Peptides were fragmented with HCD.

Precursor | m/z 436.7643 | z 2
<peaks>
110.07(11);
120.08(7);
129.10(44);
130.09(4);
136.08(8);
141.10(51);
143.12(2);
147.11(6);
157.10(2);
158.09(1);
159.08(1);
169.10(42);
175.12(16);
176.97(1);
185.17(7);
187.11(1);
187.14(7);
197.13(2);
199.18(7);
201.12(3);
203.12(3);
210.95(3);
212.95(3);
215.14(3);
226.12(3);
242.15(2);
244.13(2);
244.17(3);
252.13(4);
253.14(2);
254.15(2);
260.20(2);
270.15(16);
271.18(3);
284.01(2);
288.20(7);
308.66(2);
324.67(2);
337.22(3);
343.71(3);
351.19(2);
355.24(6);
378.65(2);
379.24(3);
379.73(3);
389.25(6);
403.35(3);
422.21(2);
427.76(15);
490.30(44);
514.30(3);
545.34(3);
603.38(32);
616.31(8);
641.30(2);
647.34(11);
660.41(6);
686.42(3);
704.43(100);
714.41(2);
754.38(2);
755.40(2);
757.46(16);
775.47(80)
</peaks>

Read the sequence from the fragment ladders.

Neutral mass 871.514 Da (precursor m/z 436.7643, 2+).

Beginning at water plus a proton (19.018), read the y ions from the C-terminus:
y1 175.12: +156.10 = R
y2 288.20: +113.08 = L/I
y3 389.25: +101.05 = T
y4 490.30: +101.05 = T
y5 603.38: +113.08 = L/I
y6 704.43: +101.05 = T
y7 775.47: +71.04 = A
Beyond the last y ion, up to the whole peptide (MH+): 97.05 = P

b series, N-terminal end first, starting from the mass of a proton (1.007):
b2 169.10: +168.09 = a gap, perhaps A + P
b3 270.15: +101.05 = T

The matched peptide reads PATITTLR and has a calculated mass of 871.513 Da. The masses do not tell L from I, so that choice is not read from the ladders.

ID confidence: secure
Identified fragments: 704.43: y6, 775.47: y7, 141.10: a2, 490.30: y4, 169.10: b2, 603.38: y5, 175.12: y1, 270.15: b3, 757.46: y7-H2O, 427.76: p-H2O++, 288.20: y2, 187.14: internal TI-CO, 389.25: y3, 252.13: b3-H2O, 343.71: y6-H2O++, 379.24: y7-H2O++, 271.18: y2-NH3, 686.42: y6-H2O, 215.14: internal TI, 197.13: internal TI-H2O, 242.15: a3, 158.09: y1-NH3